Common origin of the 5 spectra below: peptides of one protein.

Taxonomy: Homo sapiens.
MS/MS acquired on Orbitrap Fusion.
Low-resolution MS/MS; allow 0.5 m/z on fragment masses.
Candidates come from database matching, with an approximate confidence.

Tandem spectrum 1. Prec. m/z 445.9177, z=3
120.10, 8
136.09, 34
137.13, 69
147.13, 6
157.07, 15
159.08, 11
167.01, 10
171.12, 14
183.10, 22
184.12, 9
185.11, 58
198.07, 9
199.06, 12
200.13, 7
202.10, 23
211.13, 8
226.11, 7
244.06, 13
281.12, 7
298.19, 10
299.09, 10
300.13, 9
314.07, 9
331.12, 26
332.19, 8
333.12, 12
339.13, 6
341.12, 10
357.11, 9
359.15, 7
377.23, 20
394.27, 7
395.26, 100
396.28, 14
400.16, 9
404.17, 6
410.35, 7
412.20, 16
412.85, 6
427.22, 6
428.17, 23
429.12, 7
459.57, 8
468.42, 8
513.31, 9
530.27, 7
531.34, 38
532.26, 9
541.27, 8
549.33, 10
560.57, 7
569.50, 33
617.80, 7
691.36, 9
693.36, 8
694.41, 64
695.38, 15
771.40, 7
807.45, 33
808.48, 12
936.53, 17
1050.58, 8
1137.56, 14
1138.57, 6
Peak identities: 185.11 y1 +R[Label:13C(6)15N(4)]; 298.19 y2 +L; 395.26 y3 +P; 198.07 y3^2; 531.34 y4 +K[Label:13C(6)15N(2)]; 694.41 y5 +Y; 807.45 y6 +L; 404.17 y6^2; 936.53 y7 +E; 1050.58 y8 +N; 1137.56 y9 +S; 569.50 y9^2; 617.80 y10^2 +P; 199.06 b2 +TP; 400.16 b4 +SN; 167.01 y1-H2O; 281.12 y2-NH3; 377.23 y3-H2O; 513.31 y4-H2O; 394.27 b7-H2O^2; 171.12 a2; 136.09 immonium Y; 396.28 y3 13C; 532.26 y4 13C; 695.38 y5 13C; 808.48 y6 13C; 1138.57 y9 13C
Candidate sequences: {"TPSNELYK[Label:13C(6)15N(2)]PLR[Label:13C(6)15N(4)]": "99%"}

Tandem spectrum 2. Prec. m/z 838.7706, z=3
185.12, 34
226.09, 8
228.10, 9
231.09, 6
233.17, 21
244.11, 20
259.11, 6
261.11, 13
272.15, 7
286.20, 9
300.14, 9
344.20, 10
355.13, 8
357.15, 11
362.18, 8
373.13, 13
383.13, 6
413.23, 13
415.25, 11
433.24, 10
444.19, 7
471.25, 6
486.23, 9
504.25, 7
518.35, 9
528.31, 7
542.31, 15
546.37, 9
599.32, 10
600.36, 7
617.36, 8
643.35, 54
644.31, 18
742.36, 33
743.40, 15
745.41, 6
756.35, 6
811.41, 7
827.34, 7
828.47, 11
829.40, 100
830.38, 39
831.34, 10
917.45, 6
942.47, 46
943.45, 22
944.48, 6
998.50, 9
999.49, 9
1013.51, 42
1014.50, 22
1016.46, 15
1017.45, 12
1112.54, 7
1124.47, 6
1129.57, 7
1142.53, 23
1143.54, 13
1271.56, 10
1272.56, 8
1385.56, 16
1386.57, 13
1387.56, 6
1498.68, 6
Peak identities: 185.12 y1 +R[Label:13C(6)15N(4)]; 300.14 y2 +D; 413.23 y3 +L; 542.31 y4 +E; 643.35 y5 +T; 742.36 y6 +V; 829.40 y7 +S; 942.47 y8 +L; 1013.51 y9 +A; 1142.53 y10 +E; 1271.56 y11 +E; 1385.56 y12 +N; 1498.68 y13 +I; 261.11 b2 +FL; 362.18 b3 +T; 433.24 b4 +A; 546.37 b5 +L; 617.36 b6 +A; 745.41 b7 +Q; 373.13 b7^2; 917.45 b9 +DG; 1016.46 b10 +V; 1129.57 b11 +I; 811.41 y7-H2O; 1124.47 y10-H2O; 244.11 b2-NH3; 344.20 b3-H2O; 528.31 b5-H2O; 599.32 b6-H2O; 998.50 b10-H2O; 999.49 b10-NH3; 1112.54 b11-NH3; 233.17 a2; 518.35 a5; 415.25 b4-H2O or y7^2; 644.31 y5 13C; 743.40 y6 13C; 830.38 y7 13C; 943.45 y8 13C; 1014.50 y9 13C; 1017.45 b10 13C; 1143.54 y10 13C; 1272.56 y11 13C; 1386.57 y12 13C
Candidate sequences: {"FLTALAQDGVINEEALSVTELDR[Label:13C(6)15N(4)]": "99%"}

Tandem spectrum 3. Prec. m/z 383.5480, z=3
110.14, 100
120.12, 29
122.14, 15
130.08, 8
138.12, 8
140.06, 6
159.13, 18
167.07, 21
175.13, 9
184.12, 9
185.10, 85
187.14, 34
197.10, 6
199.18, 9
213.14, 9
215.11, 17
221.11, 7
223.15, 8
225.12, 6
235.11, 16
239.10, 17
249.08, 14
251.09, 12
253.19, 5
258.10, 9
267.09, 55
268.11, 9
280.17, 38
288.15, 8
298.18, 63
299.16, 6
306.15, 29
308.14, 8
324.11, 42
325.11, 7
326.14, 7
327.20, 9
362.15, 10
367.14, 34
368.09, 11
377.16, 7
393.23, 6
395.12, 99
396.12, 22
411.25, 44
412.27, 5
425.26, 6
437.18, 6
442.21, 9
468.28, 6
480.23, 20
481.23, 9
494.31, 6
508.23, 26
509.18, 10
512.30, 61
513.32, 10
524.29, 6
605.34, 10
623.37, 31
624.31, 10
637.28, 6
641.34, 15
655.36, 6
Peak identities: 185.10 y1 +R[Label:13C(6)15N(4)]; 298.18 y2 +L; 411.25 y3 +L; 512.30 y4 +T; 641.34 y5 +E; 442.21 y8^2 +GAL; 267.09 b2 +HE; 324.11 b3 +G; 395.12 b4 +A; 508.23 b5 +L; 637.28 b6 +E; 167.07 y1-H2O; 280.17 y2-H2O; 393.23 y3-H2O; 494.31 y4-H2O; 249.08 b2-H2O; 377.16 b4-H2O; 239.10 a2; 110.14 immonium H; 396.12 b4 13C; 412.27 y3 13C; 509.18 b5 13C; 513.32 y4 13C
Candidate sequences: {"HEGALETLLR[Label:13C(6)15N(4)]": "99%"}

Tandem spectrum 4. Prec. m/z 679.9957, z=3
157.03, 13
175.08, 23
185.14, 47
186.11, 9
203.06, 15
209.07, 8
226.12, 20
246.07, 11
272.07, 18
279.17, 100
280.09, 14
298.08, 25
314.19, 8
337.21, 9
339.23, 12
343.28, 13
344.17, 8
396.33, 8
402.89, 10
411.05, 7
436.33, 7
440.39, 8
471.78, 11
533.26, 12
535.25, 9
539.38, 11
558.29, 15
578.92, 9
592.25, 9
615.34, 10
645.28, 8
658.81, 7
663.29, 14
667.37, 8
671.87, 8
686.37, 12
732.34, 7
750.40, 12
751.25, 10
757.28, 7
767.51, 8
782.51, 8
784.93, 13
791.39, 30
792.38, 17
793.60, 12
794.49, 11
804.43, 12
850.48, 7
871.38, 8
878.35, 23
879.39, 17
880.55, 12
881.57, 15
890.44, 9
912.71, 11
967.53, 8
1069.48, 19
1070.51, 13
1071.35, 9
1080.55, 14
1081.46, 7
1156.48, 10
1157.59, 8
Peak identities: 226.12 y2 +AK[Label:13C(6)15N(2)]; 339.23 y3 +L; 539.38 y5 +SI; 667.37 y6 +Q; 804.43 y7 +H; 402.89 y7^2; 967.53 y8 +Y; 298.08 b2 +HC[Carbamidomethyl]; 411.05 b3 +I; 558.29 b4 +M[Oxidation]; 757.28 b6 +QA; 871.38 b7 +N; 436.33 b7^2; 471.78 b8^2 +A; 750.40 b12^2; 850.48 b14^2 +SI; 209.07 y2-NH3; 784.93 b13-H2O^2; 686.37 b11^2 or b5
Candidate sequences: {"HC[Carbamidomethyl]IM[Oxidation]QANAEYHQSILAK[Label:13C(6)15N(2)]": "99%"}

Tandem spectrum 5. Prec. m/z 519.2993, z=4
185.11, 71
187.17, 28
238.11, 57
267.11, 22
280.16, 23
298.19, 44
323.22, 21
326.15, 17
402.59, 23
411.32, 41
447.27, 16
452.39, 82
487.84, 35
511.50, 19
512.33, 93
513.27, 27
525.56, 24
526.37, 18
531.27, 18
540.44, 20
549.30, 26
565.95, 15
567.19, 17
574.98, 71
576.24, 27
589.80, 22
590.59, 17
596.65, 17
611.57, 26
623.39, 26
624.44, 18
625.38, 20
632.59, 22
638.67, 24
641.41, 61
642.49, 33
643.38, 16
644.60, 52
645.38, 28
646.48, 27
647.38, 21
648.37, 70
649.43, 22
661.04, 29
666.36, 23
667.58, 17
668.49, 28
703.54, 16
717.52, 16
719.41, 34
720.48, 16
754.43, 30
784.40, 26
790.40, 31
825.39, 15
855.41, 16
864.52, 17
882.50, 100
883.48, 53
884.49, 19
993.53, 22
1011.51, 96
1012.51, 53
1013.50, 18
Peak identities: 185.11 y1 +R[Label:13C(6)15N(4)]; 298.19 y2 +L; 411.32 y3 +L; 512.33 y4 +T; 641.41 y5 +E; 754.43 y6 +L; 825.39 y7 +A; 882.50 y8 +G; 1011.51 y9 +E; 574.98 y10^2 +H; 790.40 b8; 625.38 b12^2; 661.04 b13^2 +A; 717.52 b14^2 +L; 280.16 y2-H2O; 623.39 y5-H2O; 864.52 y8-H2O; 447.27 b5-H2O; 513.27 y4 13C; 642.49 y5 13C; 883.48 y8 13C; 1012.51 y9 13C
Candidate sequences: {"AAVGR[Label:13C(6)15N(4)]PLDK[Label:13C(6)15N(2)]HEGALETLLR[Label:13C(6)15N(4)]": "99%"}

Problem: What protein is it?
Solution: Programmed cell death 6-interacting protein (PDCD6IP, Q8WUM4).

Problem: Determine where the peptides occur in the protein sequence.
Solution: AAVGRPLDKHEGALETLLR (52-70), HEGALETLLR (61-70), HCIMQANAEYHQSILAK (249-265), TPSNELYKPLR (479-489), FLTALAQDGVINEEALSVTELDR (584-606).

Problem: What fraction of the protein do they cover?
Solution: The sequence coverage is 70 of 868 residues, equal to 8%.